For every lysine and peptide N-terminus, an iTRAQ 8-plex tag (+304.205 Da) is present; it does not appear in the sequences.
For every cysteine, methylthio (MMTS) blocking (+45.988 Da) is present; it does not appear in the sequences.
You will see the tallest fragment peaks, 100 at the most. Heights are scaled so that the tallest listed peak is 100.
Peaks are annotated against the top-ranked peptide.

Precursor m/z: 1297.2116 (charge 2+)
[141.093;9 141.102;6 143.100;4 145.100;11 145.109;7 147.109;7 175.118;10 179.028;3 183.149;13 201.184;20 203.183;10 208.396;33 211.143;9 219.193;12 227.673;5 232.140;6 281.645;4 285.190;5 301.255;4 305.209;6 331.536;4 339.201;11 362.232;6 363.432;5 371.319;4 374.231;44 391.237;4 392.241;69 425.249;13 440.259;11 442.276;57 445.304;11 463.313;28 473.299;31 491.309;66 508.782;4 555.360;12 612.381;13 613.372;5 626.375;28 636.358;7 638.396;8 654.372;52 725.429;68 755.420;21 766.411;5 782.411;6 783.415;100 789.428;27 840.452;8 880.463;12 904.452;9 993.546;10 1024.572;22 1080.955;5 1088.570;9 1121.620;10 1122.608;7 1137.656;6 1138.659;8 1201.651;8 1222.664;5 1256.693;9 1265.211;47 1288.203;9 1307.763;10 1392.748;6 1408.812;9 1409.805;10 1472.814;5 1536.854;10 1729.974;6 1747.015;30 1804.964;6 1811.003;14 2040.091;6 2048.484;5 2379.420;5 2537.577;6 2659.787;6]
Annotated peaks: 175.12 y1, 232.14 y2, 442.28 y4, 555.36 y5, 789.43 y7, 904.45 y8, 1088.57 y10, 1201.65 y11, 1472.81 y14, 1811.00 y17, 392.24 b1, 491.31 b2, 654.37 b3, 783.42 b4, 880.46 b5, 993.55 b6, 1121.62 b7, 1222.66 b8, 1392.75 b10, 425.25 y4-NH3, 638.40 y6-CH4SO, 725.43 y7-CH4SO, 840.45 y8-CH4SO, 1024.57 y10-CH4SO, 1137.66 y11-CH4SO, 1307.76 y13-CH4SO, 1408.81 y14-CH4SO, 1747.02 y17-CH4SO, 473.30 b2-H2O, 636.36 b3-H2O, 463.31 a2, 626.38 a3, 755.42 a4, 1265.21 precursor-CH4SO++, 1288.20 precursor-H2O++, 183.15 internal-PL-CO, 211.14 internal-PL, 339.20 internal-PLQ, 305.21 whole tag, 1138.66 y11-CH4SO 13C, 1409.81 y14-CH4SO 13C
Ranked matches:
1. SVYEPLQTGLIAIDSM(ox)IPIGR (0.99)
PTMs: oxidation on M16; Mass error: -2.1 ppm; Intensity explained: 73%; Bonds covered: 16 of 20; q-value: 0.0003; Residues whose order the peaks leave open: G9-L10, A12-I13, S15-M16, P18-I19

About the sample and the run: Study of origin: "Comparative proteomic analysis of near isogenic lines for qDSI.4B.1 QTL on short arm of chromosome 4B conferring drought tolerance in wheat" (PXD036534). Material from Triticum aestivum was analysed. Near-isogenic wheat lines differing at the drought tolerance QTL qDSI.4B.1 on chromosome 4BS (tolerant versus susceptible isolines) were grown under well-watered or drought stress conditions, and flag leaves were sampled 7 days after anthesis. Leaf proteomes were compared by iTRAQ 8-plex labelling to find proteins behind the tolerance, with three biological replicates. The sample: strain: near-isogenic line pair qDSI.4B.1-8; material: flag leaf; time: 7 days after anthesis; fraction: 8. Protease used: trypsin. Instrument for these spectra: Q Exactive HF.